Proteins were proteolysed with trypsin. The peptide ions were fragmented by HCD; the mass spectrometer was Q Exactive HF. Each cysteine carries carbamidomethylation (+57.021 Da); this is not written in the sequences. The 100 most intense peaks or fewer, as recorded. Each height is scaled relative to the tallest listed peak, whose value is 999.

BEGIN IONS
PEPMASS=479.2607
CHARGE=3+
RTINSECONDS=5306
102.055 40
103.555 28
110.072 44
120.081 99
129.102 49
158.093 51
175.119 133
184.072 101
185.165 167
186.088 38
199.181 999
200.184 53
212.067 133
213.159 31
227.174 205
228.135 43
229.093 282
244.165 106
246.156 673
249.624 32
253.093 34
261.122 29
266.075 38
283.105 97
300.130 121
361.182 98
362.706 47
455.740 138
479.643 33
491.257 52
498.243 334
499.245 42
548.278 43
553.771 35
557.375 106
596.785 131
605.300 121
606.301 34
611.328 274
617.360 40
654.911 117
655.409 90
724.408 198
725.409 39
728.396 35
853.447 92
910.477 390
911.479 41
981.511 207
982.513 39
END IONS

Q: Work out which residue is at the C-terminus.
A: R (arginine).

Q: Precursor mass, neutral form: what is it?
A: In daltons, 1434.760, from (m/z − 1.00728) × 3.

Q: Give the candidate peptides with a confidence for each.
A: LINNAGELLHDAR
Certainty: 99%
Not ruled out: none close

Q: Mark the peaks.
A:
175.119: y1
246.156: y2
361.182: y3
498.243: y4
249.624: y4(2+)
611.328: y5
724.408: y6
362.706: y6(2+)
853.447: y7
910.477: y8
455.740: y8(2+)
981.511: y9
491.257: y9(2+)
548.278: y10(2+)
605.300: y11(2+)
227.174: b2
158.093: y1-NH3
596.785: y11-NH3(2+)
199.181: a2
186.088: internal NA
228.135: internal IN
229.093: internal NN
253.093: internal HD
300.130: internal NNA
102.055: imm(E)
110.072: imm(H)
200.184: a2 M+1
499.245: y4 M+1
725.409: y6 M+1
911.479: y8 M+1
982.513: y9 M+1

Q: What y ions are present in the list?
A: y1, y2, y3, y4, y5, y6, y7, y8, y9, y10 and y11.

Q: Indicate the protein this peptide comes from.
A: Thioredoxin domain-containing protein (C35B1.5, O45060), residues 114 to 126.